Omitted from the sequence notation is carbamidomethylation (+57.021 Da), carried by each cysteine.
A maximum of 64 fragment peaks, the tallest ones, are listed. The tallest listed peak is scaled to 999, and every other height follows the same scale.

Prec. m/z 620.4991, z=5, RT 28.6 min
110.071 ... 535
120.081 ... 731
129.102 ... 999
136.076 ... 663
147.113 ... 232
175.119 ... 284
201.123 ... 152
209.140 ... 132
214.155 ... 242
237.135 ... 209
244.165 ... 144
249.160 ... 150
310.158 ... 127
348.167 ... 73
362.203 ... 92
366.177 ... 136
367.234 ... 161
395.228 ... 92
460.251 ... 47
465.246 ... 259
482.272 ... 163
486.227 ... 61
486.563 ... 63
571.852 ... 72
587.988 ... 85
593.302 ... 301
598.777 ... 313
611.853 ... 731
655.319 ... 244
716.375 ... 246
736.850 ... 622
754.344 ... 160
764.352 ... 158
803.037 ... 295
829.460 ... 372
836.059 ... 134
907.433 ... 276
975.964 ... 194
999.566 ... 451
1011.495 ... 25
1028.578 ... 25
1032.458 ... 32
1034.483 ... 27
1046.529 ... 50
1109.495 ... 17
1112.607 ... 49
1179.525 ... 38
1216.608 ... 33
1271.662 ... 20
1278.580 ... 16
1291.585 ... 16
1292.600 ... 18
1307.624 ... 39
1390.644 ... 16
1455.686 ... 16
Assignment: HVEVQVFGDHHGNAVYLFERDCSVQR (confident, 99%)
Modifications: only the fixed ones; Formula: C135H200N42O41S; Theoretical neutral mass: 3097.4577 Da; Share of listed intensity explained: 53%; Cleavages seen: 14 of 25; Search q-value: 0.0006; From protein: Methylcrotonoyl-CoA carboxylase subunit alpha, mitochondrial (MCCC1, Q96RQ3); Position in protein: 255-280; Organism: Homo sapiens; Observed mass: 3097.459 Da; Residues whose order the peaks leave open: H1-V2, F7-D9, G12-N13, F18-Q25
What each peak is:
ion	m/z
imm. H	110.071
imm. F	120.081
imm. Y	136.076
y1	175.119
a2	209.140
b2	237.135
b3-H2O	348.167
b3	366.177
b4	465.246
b13+++	486.227
b13+++ iso1	486.563
b5	593.302
y9++	598.777
y10++	655.319
y11++	736.850
b14++	764.352
y20+++	803.037
y21+++	836.059
y15++	907.433
y16++	975.964
b9	1011.495
y8-NH3	1032.458
y9-NH3	1179.525
y10-NH3	1292.600

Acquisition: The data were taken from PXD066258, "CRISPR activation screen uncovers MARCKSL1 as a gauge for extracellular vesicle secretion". Material from Homo sapiens was analysed. The study asks how cells balance plasma membrane budding and late endosome fusion in extracellular vesicle release, following up a CRISPRa screen that identified MARCKSL1 as a regulator of CD63 surface display. These runs are gel bands from TurboID proximity biotinylation pull-downs used to find MARCKSL1 interaction partners in human cells. TurboID streptavidin pull-down gel bands; reduction, alkylation, in-gel trypsin digestion. Proteins were proteolysed with trypsin. MS/MS fragmentation: HCD.